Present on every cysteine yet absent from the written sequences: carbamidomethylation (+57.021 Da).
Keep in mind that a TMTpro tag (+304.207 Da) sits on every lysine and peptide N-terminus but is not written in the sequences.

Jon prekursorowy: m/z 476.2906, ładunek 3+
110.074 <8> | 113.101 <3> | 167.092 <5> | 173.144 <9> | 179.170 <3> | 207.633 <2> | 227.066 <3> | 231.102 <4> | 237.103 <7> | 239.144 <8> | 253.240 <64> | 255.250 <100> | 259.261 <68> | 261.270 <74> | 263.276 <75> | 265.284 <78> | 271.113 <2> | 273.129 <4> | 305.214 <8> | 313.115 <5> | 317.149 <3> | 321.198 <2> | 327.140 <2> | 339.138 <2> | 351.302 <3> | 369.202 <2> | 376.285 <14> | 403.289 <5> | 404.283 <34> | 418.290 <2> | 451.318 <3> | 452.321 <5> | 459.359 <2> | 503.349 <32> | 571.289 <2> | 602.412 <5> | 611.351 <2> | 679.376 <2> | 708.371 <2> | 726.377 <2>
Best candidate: VVVVDCK (confidence 90%)
Mods: only the fixed ones
Chemical formula: C51[13C]14H113N11[15N]4O17S
Calculated mass: 1425.8511 Da
Precursor error: -0.8 ppm
Cleavages seen: 6 of 6
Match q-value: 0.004
Measured neutral mass: 1425.850 Da
Stretches of unproven order: none
Fragment annotation:
ion	m/z
y1 +K	451.318
y2 +C	611.351
y3 +D	726.377
b1 +V	404.283
b2 +V	503.349
b3 +V	602.412
y3-H2O	708.371
a1	376.285
tag ion	305.214

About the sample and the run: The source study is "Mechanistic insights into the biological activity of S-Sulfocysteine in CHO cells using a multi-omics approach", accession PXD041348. The sample derives from Cricetulus griseus. Sample details: run type: fraction series; strain: CHO-K1 GS; material: cells; extract: tryptic peptides, high pH reversed-phase fraction; fraction: fraction 3. Proteolysis was carried out with trypsin. The data come from timsTOF Pro.